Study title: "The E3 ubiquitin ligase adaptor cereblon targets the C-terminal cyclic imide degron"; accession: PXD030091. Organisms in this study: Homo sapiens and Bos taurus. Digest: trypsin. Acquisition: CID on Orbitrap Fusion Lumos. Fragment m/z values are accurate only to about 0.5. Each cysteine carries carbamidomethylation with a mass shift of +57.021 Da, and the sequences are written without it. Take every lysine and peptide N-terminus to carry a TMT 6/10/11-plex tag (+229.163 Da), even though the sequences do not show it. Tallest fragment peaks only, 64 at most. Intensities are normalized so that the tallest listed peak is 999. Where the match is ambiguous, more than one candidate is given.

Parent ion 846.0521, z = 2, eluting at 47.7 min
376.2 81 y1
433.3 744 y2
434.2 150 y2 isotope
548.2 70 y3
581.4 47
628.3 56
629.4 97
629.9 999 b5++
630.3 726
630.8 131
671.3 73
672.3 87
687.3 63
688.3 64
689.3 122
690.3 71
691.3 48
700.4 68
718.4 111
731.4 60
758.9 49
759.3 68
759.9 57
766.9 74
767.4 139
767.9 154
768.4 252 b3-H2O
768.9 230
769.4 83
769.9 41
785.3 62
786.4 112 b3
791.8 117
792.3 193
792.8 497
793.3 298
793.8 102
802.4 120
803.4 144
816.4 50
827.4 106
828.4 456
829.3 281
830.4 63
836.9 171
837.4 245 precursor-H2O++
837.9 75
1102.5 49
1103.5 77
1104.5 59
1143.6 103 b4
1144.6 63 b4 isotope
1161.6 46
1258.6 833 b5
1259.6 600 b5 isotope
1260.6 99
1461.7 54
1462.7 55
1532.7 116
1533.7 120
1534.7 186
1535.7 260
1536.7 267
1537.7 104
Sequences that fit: {"AQKKDGK": "85%"}
Explained intensity: 38% | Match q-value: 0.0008 | Neutral mass: 1690.090 Da